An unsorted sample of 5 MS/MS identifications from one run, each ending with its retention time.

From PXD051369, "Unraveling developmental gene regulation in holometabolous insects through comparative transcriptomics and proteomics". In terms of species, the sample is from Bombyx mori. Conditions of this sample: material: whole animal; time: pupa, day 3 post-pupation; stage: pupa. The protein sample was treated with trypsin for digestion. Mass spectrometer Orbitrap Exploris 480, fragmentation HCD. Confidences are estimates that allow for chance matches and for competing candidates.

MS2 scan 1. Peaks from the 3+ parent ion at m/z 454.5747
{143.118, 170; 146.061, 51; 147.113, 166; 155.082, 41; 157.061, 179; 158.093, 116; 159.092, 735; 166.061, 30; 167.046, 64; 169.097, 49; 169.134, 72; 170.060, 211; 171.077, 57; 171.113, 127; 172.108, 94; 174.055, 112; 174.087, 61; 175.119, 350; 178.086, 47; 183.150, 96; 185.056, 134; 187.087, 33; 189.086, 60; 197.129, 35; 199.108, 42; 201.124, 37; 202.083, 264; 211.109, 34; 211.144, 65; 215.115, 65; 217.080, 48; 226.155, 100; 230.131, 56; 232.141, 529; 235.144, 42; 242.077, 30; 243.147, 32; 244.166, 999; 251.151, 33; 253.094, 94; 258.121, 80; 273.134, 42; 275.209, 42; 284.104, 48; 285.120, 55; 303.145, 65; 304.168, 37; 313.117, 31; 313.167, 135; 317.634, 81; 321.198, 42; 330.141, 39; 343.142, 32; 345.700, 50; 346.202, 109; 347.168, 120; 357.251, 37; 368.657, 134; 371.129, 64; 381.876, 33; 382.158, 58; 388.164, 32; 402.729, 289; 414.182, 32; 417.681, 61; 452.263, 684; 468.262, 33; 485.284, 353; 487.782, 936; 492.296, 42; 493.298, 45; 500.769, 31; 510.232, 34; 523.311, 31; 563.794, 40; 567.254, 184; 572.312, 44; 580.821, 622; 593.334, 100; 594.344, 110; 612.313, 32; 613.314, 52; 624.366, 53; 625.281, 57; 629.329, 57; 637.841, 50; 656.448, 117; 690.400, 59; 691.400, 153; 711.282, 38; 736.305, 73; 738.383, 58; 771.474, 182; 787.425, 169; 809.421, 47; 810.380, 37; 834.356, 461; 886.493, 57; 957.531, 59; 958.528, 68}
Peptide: SNWAVYRPGVGR 0.99
Identified fragments: 143.118 (internal-AV-CO), 155.082 (internal-PG), 158.093 (y1-NH3+), 159.092 (immonium W), 171.113 (internal-AV), 174.087 (a2+), 175.119 (y1+), 185.056 (b2-NH3+), 202.083 (b2+), 215.115 (y2-NH3+), 232.141 (y2+), 243.147 (y5++), 321.198 (y6++), 388.164 (b3+), 402.729 (y7++), 452.263 (y8++), 468.262 (y5-NH3+), 485.284 (y5+), 487.782 (y9++), 572.312 (y10-NH3++), 580.821 (y10++), 624.366 (y6-NH3+), 629.329 (y11-NH3++), 637.841 (y11++), 787.425 (y7-NH3+), 886.493 (y8-NH3+), 957.531 (y9-NH3+), 958.528 (y9-NH3+ 13C)
Retention time: 55.7 min

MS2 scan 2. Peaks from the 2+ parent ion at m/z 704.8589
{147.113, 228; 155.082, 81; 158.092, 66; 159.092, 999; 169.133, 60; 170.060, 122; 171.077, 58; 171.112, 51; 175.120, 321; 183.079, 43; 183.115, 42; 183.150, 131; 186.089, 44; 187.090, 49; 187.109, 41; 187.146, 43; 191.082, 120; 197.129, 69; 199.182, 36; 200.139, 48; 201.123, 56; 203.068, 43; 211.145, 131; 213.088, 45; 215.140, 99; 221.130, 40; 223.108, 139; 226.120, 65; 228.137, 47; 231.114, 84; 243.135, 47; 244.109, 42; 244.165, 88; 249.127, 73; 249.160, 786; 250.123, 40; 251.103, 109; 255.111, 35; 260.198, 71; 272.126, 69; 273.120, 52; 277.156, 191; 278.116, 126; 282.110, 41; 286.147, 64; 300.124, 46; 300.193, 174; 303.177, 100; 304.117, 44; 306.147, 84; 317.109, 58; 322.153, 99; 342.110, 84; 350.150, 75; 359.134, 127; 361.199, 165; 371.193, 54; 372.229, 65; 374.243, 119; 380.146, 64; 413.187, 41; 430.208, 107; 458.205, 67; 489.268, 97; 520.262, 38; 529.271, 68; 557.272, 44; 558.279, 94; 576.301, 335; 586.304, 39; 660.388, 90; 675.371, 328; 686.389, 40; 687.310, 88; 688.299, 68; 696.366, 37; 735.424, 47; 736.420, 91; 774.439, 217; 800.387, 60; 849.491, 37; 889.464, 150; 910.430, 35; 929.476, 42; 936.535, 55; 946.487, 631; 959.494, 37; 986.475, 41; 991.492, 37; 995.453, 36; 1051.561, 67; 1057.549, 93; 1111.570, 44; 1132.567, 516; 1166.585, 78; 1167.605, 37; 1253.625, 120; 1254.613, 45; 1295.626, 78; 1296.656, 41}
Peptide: IYWGDVVSN(+0.98)NIK 0.95; alternatively IYWGDVVSNN(+0.98)IK 0.05
Localization is not certain.
Identified fragments (first sequence): 147.113 (y1+), 159.092 (immonium W), 187.109 (internal-VS), 200.139 (internal-NI-CO), 203.068 (internal-SN(+0.98)), 228.137 (internal-NI), 244.109 (internal-WG), 249.160 (a2+), 260.198 (y2+), 272.126 (internal-GDV), 277.156 (b2+), 317.109 (internal-SN(+0.98)N), 350.150 (internal-YW), 359.134 (internal-WGD), 371.193 (internal-GDVV), 374.243 (y3+), 458.205 (internal-WGDV), 489.268 (y4+), 520.262 (b4+), 576.301 (y5+), 675.371 (y6+), 774.439 (y7+), 889.464 (y8+), 946.487 (y9+), 1132.567 (y10+), 1295.626 (y11+)
Retention time: 91.6 min

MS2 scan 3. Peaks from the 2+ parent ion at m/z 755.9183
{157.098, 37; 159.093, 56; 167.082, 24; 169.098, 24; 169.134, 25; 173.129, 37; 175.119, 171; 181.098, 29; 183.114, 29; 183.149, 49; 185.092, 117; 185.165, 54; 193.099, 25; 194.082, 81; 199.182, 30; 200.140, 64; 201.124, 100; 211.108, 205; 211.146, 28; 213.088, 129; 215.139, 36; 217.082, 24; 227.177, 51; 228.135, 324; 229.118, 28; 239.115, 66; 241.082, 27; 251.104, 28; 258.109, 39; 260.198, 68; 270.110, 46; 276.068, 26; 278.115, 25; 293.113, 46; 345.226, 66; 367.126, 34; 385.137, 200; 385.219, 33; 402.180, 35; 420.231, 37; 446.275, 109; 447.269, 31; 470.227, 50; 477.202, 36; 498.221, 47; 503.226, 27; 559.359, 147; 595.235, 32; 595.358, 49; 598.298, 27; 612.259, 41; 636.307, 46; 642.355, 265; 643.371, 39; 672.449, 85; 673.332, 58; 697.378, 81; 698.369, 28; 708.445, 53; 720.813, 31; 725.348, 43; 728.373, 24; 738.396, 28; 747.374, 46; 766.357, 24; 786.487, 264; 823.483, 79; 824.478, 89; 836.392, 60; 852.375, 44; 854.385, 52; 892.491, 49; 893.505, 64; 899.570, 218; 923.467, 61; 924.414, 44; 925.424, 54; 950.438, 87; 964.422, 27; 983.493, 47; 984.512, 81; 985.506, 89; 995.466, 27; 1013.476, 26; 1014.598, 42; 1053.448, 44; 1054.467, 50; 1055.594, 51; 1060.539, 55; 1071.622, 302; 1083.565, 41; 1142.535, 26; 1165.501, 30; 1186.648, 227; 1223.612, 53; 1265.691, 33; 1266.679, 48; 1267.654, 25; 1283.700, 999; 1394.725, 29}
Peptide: VQPN(+0.98)GDINLLTGIR 0.99
Identified fragments: 175.119 (y1+), 185.092 (internal-PN(+0.98)-CO), 199.182 (internal-LL-CO), 200.140 (a2+), 201.124 (internal-DI-CO), 211.108 (b2-NH3+), 213.088 (internal-PN(+0.98)), 215.139 (internal-LT), 227.177 (internal-LL), 228.135 (b2+), 229.118 (internal-DI), 270.110 (internal-PN(+0.98)G), 345.226 (y3+), 385.137 (internal-PN(+0.98)GD), 446.275 (y4+), 498.221 (internal-PN(+0.98)GDI), 559.359 (y5+), 595.235 (b6-NH3+), 612.259 (b6+), 642.355 (y12++), 672.449 (y6+), 697.378 (y13-H2O++), 725.348 (b7+), 786.487 (y7+), 899.570 (y8+), 1014.598 (y9+), 1071.622 (y10+), 1186.648 (y11+), 1265.691 (y12-H2O+), 1266.679 (y12-NH3+), 1283.700 (y12+), 1394.725 (y13-NH3+)
Retention time: 94.7 min

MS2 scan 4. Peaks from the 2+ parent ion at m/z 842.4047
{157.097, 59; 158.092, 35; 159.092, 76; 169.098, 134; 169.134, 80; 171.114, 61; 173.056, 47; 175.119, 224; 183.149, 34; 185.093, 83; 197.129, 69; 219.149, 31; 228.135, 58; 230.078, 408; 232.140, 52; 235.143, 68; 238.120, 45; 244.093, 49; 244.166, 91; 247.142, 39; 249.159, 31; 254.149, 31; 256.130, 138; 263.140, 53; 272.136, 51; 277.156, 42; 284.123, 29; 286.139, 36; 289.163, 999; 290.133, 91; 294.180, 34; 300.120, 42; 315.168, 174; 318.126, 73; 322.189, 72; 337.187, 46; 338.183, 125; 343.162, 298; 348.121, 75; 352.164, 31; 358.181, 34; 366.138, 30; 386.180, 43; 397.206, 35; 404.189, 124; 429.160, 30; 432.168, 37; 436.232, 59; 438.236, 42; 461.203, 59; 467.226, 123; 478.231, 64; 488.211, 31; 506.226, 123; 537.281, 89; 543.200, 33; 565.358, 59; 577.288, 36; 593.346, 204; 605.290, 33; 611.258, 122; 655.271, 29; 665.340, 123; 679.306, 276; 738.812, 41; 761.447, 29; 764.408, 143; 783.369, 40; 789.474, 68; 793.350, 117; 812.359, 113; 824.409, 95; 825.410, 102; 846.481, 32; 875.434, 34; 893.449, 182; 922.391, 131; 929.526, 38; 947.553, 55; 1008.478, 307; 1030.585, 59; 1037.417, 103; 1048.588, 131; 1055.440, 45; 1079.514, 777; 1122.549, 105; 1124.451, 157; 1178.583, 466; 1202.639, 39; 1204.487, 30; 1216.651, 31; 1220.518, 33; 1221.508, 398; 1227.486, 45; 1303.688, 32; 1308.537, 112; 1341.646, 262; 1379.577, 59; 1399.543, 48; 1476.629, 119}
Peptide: N(+0.98)GGLYVADEVQTGFGR 0.95
Identified fragments: 158.092 (y1-NH3+), 173.056 (b2+), 175.119 (y1+), 228.135 (internal-GGL), 230.078 (b3+), 232.140 (y2+), 286.139 (internal-VAD), 315.168 (a4+), 343.162 (b4+), 436.232 (y4+), 478.231 (a5+), 488.211 (b5-H2O+), 506.226 (b5+), 537.281 (y5+), 605.290 (b6+), 665.340 (y6+), 764.408 (y7+), 875.434 (y8-H2O+), 893.449 (y8+), 1008.478 (y9+), 1079.514 (y10+), 1178.583 (y11+), 1341.646 (y12+)
Retention time: 89.5 min

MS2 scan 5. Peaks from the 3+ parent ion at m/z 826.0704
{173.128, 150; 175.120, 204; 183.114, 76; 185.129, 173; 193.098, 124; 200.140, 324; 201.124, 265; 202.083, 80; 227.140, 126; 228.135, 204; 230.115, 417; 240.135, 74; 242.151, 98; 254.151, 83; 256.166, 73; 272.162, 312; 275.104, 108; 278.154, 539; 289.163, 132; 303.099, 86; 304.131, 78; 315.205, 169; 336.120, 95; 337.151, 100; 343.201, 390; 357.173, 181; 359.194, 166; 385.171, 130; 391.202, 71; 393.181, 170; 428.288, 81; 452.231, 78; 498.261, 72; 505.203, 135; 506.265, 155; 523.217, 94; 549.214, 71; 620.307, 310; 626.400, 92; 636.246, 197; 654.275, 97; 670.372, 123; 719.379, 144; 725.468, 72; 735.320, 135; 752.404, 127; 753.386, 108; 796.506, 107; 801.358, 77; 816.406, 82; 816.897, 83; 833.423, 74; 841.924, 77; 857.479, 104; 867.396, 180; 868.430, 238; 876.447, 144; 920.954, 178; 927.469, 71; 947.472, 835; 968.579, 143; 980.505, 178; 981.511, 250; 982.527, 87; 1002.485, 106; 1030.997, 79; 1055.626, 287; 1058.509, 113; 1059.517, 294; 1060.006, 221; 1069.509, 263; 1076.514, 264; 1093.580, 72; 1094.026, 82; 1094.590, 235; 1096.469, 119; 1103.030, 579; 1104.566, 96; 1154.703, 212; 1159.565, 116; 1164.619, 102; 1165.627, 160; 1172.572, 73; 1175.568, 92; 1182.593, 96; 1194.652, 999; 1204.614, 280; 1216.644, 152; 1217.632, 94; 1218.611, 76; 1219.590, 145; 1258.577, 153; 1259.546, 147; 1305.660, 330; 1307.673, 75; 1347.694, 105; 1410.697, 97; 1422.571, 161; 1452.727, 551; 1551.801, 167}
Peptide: SAISGGYGTMVFTKEPMVNLDMK 0.99
Identified fragments: 202.083 (internal-SGG), 254.151 (b3-H2O+), 272.162 (b3+), 278.154 (y2+), 359.194 (b4+), 393.181 (y3+), 506.265 (y4+), 620.307 (y5+), 719.379 (y6+), 841.924 (y14++), 920.954 (y16++), 947.472 (y8+), 1002.485 (y17++), 1030.997 (y18++), 1058.509 (y9-H2O+), 1059.517 (y19++), 1076.514 (y9+), 1094.026 (y20-H2O++), 1103.030 (y20++), 1159.565 (y21++), 1204.614 (y10+), 1305.660 (y11+), 1452.727 (y12+), 1551.801 (y13+)
Retention time: 98.5 min